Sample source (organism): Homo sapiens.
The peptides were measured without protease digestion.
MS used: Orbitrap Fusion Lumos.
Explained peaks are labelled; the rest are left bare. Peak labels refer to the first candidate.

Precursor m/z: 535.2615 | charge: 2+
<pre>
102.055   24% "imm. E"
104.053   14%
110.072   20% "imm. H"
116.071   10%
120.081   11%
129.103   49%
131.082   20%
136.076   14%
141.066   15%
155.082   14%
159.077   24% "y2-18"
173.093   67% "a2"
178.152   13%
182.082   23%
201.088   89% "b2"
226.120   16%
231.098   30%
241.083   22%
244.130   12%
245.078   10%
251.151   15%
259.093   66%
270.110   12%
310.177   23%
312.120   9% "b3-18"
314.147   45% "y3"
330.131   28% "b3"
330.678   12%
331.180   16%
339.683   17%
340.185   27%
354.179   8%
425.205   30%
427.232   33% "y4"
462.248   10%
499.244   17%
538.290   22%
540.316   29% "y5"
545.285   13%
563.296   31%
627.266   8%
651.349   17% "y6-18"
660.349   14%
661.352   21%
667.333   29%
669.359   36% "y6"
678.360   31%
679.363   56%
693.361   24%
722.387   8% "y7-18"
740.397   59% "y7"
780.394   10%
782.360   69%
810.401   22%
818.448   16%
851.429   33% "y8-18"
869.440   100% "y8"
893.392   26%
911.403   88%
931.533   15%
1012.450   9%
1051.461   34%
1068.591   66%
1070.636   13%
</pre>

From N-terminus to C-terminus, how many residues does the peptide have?
Residue count: 10.

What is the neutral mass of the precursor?
1068.508 Da. Working: subtract the proton mass 1.00728 from the m/z, then multiply by 2.

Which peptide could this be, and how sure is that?
AEEAEILHSA [99%]